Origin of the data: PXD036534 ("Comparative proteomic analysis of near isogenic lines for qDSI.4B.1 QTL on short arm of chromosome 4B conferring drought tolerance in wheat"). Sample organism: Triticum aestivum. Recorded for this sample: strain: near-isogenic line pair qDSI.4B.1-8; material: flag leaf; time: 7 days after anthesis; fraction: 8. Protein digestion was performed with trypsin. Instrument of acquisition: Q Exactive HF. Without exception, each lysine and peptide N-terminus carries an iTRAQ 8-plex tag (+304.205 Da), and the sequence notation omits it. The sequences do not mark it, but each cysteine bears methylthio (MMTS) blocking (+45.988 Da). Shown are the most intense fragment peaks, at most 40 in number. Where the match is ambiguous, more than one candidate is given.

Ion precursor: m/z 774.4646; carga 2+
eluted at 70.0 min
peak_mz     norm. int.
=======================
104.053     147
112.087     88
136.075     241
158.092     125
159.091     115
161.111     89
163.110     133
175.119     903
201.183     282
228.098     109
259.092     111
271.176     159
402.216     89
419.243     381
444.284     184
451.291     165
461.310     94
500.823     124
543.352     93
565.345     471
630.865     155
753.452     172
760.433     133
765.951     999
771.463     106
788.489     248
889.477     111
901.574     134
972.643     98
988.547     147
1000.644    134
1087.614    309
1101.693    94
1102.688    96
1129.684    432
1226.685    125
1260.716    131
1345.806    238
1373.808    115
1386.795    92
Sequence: RVVELVEMLR (confidence 0.99)
Modified residues: only the fixed ones
Formula: C61[13C]7H122N19[15N]O18S
Monoisotopic mass: 1546.9172 Da
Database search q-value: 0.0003
Neutral mass: 1546.915 Da
Order taken from the database: none
Annotated peaks:
  104.053 imm(M)
  112.087 imm(R-NH3)
  158.092 y(1)-NH3
  175.119 y(1)
  271.176 y(2)-NH3
  402.216 y(3)-NH3
  419.243 y(3)
  451.291 b(5)²⁺
  461.310 b(1)
  500.823 b(6)²⁺
  543.352 b(2)-NH3
  565.345 b(7)²⁺
  630.865 b(8)²⁺
  760.433 y(6)
  765.951 prec-NH3²⁺
  771.463 b(4)-NH3
  788.489 b(4)
  889.477 y(7)
  901.574 b(5)
  972.643 a(6)
  988.547 y(8)
  1000.644 b(6)
  1087.614 y(9)
  1101.693 a(7)
  1102.688 a(7) iso1
  1129.684 b(7)
  1260.716 b(8)
  1345.806 a(9)
  1373.808 b(9)